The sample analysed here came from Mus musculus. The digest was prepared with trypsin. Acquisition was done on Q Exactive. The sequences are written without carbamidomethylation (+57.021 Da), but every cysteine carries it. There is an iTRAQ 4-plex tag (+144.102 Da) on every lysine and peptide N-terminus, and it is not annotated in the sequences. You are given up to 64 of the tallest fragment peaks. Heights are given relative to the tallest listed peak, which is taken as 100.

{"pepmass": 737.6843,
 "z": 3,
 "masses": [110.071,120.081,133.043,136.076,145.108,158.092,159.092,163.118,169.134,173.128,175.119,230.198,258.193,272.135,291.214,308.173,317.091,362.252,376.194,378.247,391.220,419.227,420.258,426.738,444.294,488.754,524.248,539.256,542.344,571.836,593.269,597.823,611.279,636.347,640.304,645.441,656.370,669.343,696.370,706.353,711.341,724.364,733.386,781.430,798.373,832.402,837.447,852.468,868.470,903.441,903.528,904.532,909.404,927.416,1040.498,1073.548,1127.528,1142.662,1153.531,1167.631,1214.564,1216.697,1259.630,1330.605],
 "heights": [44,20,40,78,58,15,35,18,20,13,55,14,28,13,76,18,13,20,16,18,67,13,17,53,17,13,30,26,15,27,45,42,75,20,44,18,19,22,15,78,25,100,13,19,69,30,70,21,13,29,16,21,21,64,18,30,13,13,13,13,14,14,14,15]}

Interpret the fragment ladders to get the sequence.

Precursor m/z 737.6843 at 3+ works out to 2210.031 Da neutral mass.

The y series goes from the C-terminus, and its starting value is water plus a proton (19.018):
y1 175.119: +156.101 = R
y3 376.194: +201.075 = maybe N + S; order not shown
y4 539.256: +163.062 = Y
y5 640.304: +101.048 = T
y6 711.341: +71.037 = A
y7 798.373: +87.032 = S
y8 927.416: +129.043 = E
y9 1040.498: +113.082 = L/I
y10 1127.528: +87.030 = S
y11 1214.564: +87.036 = S
Step from the final y ion to the whole peptide (MH+): 996.47 = residues left unassigned

b series (read from the N-terminus; start 1.007, a proton):
b1 308.173: +307.166 = Y with the terminal +144.10
b3 524.248: +216.075 = maybe D + T, or E + S; order not shown
b4 611.279: +87.031 = S
b5 724.364: +113.085 = L/I
b6 837.447: +113.083 = L/I

The complement of y 1214.564 lies 160.03 from b 837.447: C(+57.02)

Sequence with mass gaps: Y{216.075}SLLCSSLESATY{201.075}R. Any L could be I.

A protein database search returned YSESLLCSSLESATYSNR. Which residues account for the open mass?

216.075 = SE (calculated 216.075)
201.075 = SN (calculated 201.075)
Total: 2210.028 Da calculated, 2210.031 Da from the precursor.

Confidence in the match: very high, 99%
Peak labels:
175.12  y1
376.19  y3
539.26  y4
640.30  y5
711.34  y6
798.37  y7
927.42  y8
1040.50  y9
1127.53  y10
1214.56  y11
308.17  b1
524.25  b3
611.28  b4
724.36  b5
837.45  b6
158.09  y1-17
272.14  y2-17
909.40  y8-18
593.27  b4-18
706.35  b5-18
1153.53  b9-18
696.37  a5
133.04  C(cam) immonium
136.08  Y immonium
145.11  tag ion